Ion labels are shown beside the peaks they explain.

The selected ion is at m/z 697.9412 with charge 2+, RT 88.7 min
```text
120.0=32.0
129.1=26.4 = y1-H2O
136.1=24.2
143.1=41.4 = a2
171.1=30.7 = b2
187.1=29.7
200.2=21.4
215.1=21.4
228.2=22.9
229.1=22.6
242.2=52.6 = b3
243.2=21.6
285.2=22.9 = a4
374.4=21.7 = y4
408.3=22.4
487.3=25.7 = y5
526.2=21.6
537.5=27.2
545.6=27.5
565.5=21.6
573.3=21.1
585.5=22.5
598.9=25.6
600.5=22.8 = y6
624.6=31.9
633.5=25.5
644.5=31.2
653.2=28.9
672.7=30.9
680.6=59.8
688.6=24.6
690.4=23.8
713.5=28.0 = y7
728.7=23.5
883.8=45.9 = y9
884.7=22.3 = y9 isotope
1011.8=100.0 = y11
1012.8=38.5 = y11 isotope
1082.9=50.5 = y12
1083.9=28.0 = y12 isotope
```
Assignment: AVAAAGAGLLLLGGLK
Confidence: confident, 99%
Not ruled out: n/a
PTMs: none | Chemical formula: C64H115N17O17 | Mass error: +1.5 ppm | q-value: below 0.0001 | Source protein: Transmembrane protein (TGME49_239610, A0A125YFL5) | Observed mass: 1393.868 Da | Order not fixed by the main ion series: A1-V2, G6-A7, G8-L9, G13-K16

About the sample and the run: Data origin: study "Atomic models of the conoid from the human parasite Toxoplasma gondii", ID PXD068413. The sample was prepared from Toxoplasma gondii. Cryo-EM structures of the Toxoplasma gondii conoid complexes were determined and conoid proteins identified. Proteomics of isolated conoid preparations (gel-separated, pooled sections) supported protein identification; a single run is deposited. Peptides were produced with trypsin as the protease. The mass spectrometer used for acquisition was Orbitrap Eclipse. Expect fragment mass errors of up to 0.5 m/z.